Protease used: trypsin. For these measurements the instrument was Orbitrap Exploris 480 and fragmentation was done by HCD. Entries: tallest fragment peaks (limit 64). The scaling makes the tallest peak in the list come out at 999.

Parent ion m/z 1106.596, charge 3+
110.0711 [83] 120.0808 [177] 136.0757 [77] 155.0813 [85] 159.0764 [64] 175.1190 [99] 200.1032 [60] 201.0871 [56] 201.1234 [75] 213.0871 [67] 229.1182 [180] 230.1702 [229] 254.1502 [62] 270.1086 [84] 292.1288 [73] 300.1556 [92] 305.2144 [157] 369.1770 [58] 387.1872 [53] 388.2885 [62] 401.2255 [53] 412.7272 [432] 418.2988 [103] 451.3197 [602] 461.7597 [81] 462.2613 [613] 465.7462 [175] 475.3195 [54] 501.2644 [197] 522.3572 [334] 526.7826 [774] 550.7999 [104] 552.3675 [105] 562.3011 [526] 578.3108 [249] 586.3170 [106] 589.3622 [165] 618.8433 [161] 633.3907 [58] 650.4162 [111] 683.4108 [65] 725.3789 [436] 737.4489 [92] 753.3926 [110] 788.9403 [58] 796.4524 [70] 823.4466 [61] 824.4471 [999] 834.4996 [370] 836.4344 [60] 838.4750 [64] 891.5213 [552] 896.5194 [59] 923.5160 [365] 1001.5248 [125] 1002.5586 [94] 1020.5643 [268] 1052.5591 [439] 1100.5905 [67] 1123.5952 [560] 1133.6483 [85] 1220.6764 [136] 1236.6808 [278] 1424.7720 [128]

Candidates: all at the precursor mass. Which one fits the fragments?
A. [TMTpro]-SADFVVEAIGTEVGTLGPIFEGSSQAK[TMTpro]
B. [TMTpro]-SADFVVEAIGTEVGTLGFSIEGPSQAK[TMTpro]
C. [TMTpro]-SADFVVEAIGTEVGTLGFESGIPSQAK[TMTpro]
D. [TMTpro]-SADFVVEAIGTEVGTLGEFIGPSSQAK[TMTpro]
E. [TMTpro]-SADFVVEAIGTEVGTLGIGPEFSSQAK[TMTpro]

Result: B, [TMTpro]-SADFVVEAIGTEVGTLGFSIEGPSQAK[TMTpro]. Ion matches (b and y): 12 for A, 17 for B, 14 for C, 12 for D and 14 for E.

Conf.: high, 99%
What each peak is:
mz,ion
451.32,y_1
522.36,y_2
650.42,y_3
737.45,y_4
834.50,y_5
891.52,y_6
1020.56,y_7
1133.65,y_8
1220.68,y_9
1424.77,y_11
578.31,b_3
725.38,b_4
824.45,b_5
923.52,b_6
1052.56,b_7
1123.60,b_8
1236.68,b_9
633.39,y_3-NH3
1002.56,y_7-H2O
796.45,a_5
1100.59,prec-H2O+++
155.08,int. GP
159.08,int. GT
200.10,int. QA
201.09,int. EA
201.12,int. SI
229.12,int. VE
292.13,int. GFS
300.16,int. VEA
387.19,int. GTEV
120.08,Imm-F
305.21,whole tag